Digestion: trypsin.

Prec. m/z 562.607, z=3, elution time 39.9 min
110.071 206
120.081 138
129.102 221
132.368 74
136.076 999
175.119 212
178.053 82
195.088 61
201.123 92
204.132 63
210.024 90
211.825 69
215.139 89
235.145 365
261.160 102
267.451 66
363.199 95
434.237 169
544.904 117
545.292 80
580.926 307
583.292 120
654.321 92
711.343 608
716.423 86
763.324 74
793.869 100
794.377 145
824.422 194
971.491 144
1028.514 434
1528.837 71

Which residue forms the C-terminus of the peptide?
Arginine, written R.

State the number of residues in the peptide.
Peptide length = 16 residues.

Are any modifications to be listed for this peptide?
No, there is none to report.

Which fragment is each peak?
136.08  imm Y
711.34  y7
1028.51  y10
235.15  a2
175.12  y1
110.07  imm H
824.42  y8
434.24  y4
794.38  y15 2+ M+1
971.49  y9
120.08  imm F
583.29  y11 2+
261.16  FI internal
793.87  y15 2+
363.20  y3
654.32  y6
195.09  HG internal

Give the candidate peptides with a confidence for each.
VYGNSHGFIGGYASTR
Confidence: 0.99